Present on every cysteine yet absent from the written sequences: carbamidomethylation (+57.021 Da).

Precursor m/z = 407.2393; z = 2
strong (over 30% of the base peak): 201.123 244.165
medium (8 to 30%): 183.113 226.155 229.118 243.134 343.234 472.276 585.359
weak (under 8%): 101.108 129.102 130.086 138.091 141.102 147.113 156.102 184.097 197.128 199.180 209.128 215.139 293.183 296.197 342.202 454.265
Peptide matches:
1) DLLEVPK - very likely, 90%
2) DIIDIPK - long shot, 10%
The fragments do not clearly separate these candidates.
Precursor mass error: -0.4 ppm; Backbone bonds with an ion: 5 of 6; From protein: Leiomodin-1 (LMOD1, P29536); Neutral mass: 812.464 Da; Order taken from the database: D1-L2
Assignments for the first candidate: 101.108 (imm K) | 129.102 (y1-H2O) | 130.086 (y1-NH3) | 147.113 (y1) | 197.128 (internal-VP) | 201.123 (a2) | 215.139 (internal-LE-CO) | 226.155 (y2-H2O) | 229.118 (b2) | 243.134 (internal-LE) | 244.165 (y2) | 293.183 (y5++) | 342.202 (b3) | 343.234 (y3) | 454.265 (y4-H2O) | 472.276 (y4) | 585.359 (y5)

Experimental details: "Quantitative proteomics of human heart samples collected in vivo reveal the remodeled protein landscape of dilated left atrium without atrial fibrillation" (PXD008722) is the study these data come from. Origin (species): Homo sapiens. The sample: material: right atrium biopsy; clinical group: mitral valve regurgitation; fraction: 10. Proteolytic enzyme: trypsin. Fragmentation by HCD; spectra measured on Q Exactive.